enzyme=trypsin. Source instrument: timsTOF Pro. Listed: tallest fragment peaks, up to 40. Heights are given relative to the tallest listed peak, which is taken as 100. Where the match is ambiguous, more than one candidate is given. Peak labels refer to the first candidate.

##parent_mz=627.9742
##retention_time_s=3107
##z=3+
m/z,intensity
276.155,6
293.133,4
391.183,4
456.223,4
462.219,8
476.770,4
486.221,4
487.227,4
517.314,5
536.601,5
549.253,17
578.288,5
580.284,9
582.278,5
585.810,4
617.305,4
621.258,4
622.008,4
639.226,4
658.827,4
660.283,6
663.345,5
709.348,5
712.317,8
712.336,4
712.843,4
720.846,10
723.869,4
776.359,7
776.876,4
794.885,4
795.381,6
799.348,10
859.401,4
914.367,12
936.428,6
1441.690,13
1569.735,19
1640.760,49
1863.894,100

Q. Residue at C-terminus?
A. Lysine, symbol K.

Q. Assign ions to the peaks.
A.
| m/z | ion |
|---|---|
| 276.155 | y2 |
| 391.183 | y3 |
| 462.219 | y4 |
| 549.253 | y5 |
| 712.317 | y6 |
| 799.348 | y7 |
| 914.367 | y8 |
| 578.288 | y10^2 |
| 663.345 | y12^2 |
| 720.846 | y13^2 |
| 1569.735 | y14 |
| 1640.760 | y15 |
| 585.810 | b11^2 |
| 712.336 | y13-NH3^2 |
| 776.359 | y14-H2O^2 |
| 709.348 | b7-H2O |
| 658.827 | b12-NH3^2 |
| 794.885 | b15-H2O^2 |
| 795.381 | b15-NH3^2 |
| 859.401 | b16-H2O^2 |
| 712.843 | y13-NH3^2 M+1 |

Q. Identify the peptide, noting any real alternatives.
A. QIAEDLGKLDSYSADEK, 99%

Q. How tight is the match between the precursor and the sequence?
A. Compared with the calculated m/z (627.9741), the error amounts to +0.2 ppm.